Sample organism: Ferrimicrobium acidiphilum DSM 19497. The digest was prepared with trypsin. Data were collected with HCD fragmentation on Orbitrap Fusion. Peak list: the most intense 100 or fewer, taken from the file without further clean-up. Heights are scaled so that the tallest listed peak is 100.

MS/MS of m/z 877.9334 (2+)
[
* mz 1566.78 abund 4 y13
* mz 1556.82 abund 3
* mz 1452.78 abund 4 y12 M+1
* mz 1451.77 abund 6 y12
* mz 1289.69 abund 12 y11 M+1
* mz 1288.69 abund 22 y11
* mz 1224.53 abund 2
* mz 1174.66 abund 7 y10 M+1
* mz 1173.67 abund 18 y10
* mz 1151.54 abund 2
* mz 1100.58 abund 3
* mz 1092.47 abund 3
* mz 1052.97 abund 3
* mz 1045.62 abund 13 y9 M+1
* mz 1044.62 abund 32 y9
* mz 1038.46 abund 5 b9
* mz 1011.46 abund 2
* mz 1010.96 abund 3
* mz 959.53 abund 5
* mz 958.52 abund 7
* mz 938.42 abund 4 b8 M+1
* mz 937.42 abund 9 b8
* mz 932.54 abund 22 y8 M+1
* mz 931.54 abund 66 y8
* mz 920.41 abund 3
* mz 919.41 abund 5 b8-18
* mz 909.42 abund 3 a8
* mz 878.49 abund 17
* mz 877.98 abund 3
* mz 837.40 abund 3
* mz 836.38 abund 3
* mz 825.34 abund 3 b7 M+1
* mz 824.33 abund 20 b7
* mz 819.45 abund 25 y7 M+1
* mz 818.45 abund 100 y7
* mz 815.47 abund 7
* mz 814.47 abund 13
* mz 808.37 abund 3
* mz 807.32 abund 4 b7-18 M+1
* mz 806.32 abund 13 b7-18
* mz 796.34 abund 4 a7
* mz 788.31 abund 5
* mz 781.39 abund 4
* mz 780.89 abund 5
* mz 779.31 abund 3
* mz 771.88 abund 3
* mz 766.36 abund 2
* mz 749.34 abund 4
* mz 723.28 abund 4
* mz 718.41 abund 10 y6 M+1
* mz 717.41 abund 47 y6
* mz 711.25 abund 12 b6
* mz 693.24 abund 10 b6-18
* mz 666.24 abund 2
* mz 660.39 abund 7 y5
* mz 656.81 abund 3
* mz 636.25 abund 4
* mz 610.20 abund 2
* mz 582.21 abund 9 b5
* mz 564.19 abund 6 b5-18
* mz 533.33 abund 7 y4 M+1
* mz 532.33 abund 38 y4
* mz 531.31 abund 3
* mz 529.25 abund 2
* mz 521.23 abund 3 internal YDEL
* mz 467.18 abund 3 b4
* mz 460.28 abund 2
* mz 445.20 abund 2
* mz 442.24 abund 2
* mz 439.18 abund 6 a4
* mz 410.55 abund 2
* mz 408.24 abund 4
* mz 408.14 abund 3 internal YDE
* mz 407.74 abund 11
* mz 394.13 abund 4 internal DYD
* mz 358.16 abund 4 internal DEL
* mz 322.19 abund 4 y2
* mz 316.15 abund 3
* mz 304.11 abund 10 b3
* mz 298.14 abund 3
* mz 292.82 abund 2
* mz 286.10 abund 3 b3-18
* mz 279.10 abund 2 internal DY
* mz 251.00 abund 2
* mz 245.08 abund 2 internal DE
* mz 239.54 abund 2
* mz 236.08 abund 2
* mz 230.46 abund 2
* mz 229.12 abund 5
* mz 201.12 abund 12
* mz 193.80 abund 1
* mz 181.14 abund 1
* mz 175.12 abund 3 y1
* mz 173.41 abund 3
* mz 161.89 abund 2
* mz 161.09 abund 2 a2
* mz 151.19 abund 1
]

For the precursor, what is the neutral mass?
Using (m/z − 1.00728) × 2, the mass is 1753.852 Da.

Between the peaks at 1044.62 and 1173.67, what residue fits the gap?
The match is glutamate (E): gap 129.05, residue mass 129.04.

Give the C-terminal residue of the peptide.
R (arginine).

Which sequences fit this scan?
TSDYDELITGQPIFR
Conf.: confident, 99%

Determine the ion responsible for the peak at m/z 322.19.
You are looking at y2 at m/z 322.19, which corresponds to the last 2 residues (FR), charge 1+.

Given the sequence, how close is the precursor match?
The mass error is 0.0 ppm, as the calculated m/z is 877.9334.

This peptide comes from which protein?
NADH-quinone oxidoreductase subunit D (nqo4, A0A0D8FXH2), residues 242 to 256.